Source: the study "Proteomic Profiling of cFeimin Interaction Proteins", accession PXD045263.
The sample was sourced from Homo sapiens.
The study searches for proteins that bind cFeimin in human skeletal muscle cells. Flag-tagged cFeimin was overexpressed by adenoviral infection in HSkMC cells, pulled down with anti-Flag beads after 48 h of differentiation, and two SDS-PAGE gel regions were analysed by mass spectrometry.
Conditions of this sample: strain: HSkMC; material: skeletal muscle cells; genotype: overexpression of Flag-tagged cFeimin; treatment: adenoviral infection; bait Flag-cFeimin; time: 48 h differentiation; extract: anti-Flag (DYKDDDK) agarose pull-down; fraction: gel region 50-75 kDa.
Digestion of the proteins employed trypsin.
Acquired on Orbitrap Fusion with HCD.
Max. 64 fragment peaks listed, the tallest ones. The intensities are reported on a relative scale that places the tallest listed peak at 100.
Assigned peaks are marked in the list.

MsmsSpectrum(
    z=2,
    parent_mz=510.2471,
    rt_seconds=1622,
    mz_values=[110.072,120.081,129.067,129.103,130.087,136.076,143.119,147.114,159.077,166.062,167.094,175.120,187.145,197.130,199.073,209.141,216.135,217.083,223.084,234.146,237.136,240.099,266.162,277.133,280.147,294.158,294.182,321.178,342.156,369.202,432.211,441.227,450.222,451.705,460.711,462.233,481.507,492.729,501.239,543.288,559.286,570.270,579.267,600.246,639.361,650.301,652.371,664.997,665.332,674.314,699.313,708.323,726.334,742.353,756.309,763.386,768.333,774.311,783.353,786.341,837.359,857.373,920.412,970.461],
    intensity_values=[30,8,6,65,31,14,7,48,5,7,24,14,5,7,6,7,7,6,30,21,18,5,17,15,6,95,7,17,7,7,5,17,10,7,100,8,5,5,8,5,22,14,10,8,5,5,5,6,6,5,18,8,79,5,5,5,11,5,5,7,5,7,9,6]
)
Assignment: unassigned